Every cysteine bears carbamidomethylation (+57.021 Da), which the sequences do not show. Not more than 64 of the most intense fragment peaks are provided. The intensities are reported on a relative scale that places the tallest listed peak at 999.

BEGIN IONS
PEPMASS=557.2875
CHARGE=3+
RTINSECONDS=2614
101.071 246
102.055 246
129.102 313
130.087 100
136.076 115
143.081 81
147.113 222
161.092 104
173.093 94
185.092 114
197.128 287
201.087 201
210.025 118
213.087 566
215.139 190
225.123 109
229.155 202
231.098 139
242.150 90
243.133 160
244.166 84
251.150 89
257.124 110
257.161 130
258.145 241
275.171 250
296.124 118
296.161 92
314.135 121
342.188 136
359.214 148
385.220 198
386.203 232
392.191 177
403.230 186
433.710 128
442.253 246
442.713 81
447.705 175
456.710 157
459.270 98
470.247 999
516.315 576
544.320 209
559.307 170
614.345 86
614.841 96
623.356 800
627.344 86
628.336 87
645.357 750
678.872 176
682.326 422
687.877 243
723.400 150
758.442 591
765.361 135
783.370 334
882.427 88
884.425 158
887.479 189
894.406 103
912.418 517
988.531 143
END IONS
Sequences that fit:
  GRQQPDTELEIQQK [99%]
Molecular formula: C69H116N22O26
Error: -1.5 ppm
Bond coverage: 10 of 13
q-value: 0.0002
From protein: Isoleucine--tRNA ligase, mitochondrial (IARS2, Q9NSE4)
Measured neutral mass: 1668.841 Da
Cleavage: one end was not made by the enzyme
Fragment assignments: 147.113 is y1, 275.171 is y2, 403.230 is y3, 516.315 is y4, 645.357 is y5, 758.442 is y6, 887.479 is y7, 988.531 is y8, 342.188 is b3, 470.247 is b4, 682.326 is b6, 783.370 is b7, 392.191 is b7++, 912.418 is b8, 456.710 is b8++, 129.102 is y1-H2O, 130.087 is y1-NH3, 257.161 is y2-H2O, 258.145 is y2-NH3, 385.220 is y3-H2O, 386.203 is y3-NH3, 627.344 is y5-H2O, 628.336 is y5-NH3, 765.361 is b7-H2O, 894.406 is b8-H2O, 447.705 is b8-H2O++, 442.253 is a4, 884.425 is a8, 185.092 is int. PD-CO, 213.087 is int. PD, 215.139 is int. EL-CO, 225.123 is int. EL-H2O, 231.098 is int. TE, 242.150 is int. IQ, 243.133 is int. EL, 257.124 is int. QQ, 296.124 is int. PDT-H2O, 314.135 is int. PDT, 101.071 is imm. Q, 102.055 is imm. E

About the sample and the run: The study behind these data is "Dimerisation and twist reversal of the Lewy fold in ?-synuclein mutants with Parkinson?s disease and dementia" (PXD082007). The sample originates from Homo sapiens. Sample details: material: brain; extract: sarkosyl-insoluble fraction; method: label-free LC-MS/MS, Q Exactive Plus. Cleavage enzyme: trypsin. Ion dissociation was performed by HCD.